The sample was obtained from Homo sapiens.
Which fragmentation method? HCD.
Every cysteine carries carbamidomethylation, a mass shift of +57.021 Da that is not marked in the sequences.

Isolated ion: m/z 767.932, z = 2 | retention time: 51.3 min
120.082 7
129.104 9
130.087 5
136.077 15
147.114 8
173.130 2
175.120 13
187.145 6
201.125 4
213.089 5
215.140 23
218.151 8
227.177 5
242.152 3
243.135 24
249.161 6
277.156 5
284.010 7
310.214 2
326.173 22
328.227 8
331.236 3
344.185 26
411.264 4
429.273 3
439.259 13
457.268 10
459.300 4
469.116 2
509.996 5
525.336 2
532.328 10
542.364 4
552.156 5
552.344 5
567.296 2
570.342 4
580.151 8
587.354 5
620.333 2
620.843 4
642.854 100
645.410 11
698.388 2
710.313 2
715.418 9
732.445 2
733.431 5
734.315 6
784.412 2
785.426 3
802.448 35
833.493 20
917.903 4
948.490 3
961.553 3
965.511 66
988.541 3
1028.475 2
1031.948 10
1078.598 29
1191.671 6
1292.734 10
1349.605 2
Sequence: LETLLYSQQQLAK (prob. 0.99)
Elemental formula: C69H115N17O22
Calculated mass: 1533.8403 Da
Matched intensity: 59%
Precursor neutral mass: 1533.849 Da
Order not fixed by the main ion series: L1-E2
Interpreted peaks:
  147.114 y1
  218.151 y2
  331.236 y3
  459.300 y4
  587.354 y5
  715.418 y6
  802.448 y7
  965.511 y8
  1078.598 y9
  1191.671 y10
  1292.734 y11
  243.135 b2
  344.185 b3
  457.268 b4
  129.104 y1-H2O
  130.087 y1-NH3
  201.125 y2-NH3
  698.388 y6-NH3
  785.426 y7-NH3
  948.490 y8-NH3
  326.173 b3-H2O
  439.259 b4-H2O
  552.344 b5-H2O
  215.140 a2
  429.273 a4
  227.177 internal-LL
  242.152 internal-QL
  249.161 internal-LY-CO
  277.156 internal-LY
  310.214 internal-TLL-H2O
  328.227 internal-TLL
  136.077 imm. Y